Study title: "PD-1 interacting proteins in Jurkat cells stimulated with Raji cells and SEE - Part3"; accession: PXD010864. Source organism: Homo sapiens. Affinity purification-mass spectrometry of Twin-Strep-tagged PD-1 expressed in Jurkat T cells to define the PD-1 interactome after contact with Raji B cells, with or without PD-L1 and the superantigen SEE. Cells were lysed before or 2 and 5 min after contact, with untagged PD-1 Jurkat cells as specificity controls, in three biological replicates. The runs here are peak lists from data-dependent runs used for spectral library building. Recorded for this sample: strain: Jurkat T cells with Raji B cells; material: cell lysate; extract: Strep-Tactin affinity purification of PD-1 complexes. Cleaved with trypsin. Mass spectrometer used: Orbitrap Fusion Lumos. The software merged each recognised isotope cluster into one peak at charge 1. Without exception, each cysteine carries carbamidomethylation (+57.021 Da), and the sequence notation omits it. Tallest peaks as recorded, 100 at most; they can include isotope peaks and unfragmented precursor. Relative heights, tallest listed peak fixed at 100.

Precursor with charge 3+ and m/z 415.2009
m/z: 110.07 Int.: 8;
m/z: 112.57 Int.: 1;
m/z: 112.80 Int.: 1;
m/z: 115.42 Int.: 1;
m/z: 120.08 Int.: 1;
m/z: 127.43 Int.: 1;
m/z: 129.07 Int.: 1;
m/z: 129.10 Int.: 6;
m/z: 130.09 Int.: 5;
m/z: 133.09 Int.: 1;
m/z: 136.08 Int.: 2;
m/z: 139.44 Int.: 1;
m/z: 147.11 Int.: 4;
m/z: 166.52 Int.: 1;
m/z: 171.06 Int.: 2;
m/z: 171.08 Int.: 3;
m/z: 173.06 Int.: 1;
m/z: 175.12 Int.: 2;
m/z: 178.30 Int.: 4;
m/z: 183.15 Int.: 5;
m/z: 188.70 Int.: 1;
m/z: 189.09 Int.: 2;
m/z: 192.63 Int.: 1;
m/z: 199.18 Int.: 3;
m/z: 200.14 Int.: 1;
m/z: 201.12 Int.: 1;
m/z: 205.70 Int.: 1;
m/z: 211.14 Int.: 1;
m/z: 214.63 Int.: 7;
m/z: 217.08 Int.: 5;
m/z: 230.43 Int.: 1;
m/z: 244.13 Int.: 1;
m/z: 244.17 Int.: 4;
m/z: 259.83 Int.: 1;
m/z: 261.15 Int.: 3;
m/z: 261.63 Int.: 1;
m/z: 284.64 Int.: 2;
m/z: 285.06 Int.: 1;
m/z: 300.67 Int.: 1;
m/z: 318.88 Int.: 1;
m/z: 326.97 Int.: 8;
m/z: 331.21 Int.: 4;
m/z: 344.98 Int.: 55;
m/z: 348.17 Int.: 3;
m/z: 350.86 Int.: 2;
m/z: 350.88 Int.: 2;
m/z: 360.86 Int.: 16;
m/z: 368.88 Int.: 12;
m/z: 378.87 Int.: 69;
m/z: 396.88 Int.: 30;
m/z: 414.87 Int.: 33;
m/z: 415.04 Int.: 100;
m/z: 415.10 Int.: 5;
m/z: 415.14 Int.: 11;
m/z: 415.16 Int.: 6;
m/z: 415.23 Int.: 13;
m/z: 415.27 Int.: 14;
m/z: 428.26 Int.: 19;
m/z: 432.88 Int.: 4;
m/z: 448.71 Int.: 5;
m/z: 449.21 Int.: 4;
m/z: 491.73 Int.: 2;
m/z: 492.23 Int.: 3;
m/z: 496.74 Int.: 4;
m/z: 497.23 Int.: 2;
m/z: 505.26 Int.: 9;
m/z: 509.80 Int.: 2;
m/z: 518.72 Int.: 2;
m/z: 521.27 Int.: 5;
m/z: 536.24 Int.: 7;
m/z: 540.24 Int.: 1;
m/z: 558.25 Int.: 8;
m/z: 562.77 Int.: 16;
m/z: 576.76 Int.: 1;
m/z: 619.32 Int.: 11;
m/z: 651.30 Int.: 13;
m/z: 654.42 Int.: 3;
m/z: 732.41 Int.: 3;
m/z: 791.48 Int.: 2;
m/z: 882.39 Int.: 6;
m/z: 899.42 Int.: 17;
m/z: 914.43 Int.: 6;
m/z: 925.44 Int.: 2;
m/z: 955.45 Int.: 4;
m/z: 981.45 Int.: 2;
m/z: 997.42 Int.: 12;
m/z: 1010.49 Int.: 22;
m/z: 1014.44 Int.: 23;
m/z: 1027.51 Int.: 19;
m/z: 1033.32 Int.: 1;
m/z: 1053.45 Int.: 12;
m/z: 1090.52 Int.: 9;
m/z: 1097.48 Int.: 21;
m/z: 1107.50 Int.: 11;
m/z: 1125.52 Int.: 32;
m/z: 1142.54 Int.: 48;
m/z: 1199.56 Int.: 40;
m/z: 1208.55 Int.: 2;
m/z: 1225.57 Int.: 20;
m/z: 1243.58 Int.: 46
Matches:
  TDLLLEPYNK with a calcium ion in place of two protons (+37.947 Da); the site is not settled	90%
Species: Homo sapiens
Precursor neutral mass: 1242.581 Da
Interpreted peaks:
* 147.11 = y1 +K
* 261.15 = y2 +N
* 521.27 = y4 +PY
* 914.43 = y7 +LLE[+37.9469]
* 1027.51 = y8 +L
* 1142.54 = y9 +D
* 217.08 = b2 +TD
* 1097.48 = b9
* 129.10 = y1-H2O
* 130.09 = y1-NH3
* 244.13 = y2-NH3
* 448.71 = y7-H2O^2
* 449.21 = y7-NH3^2
* 1010.49 = y8-NH3
* 505.26 = y8-H2O^2
* 1125.52 = y9-NH3
* 562.77 = y9-H2O^2
* 189.09 = a2
* 1243.58 = p
* 136.08 = immonium Y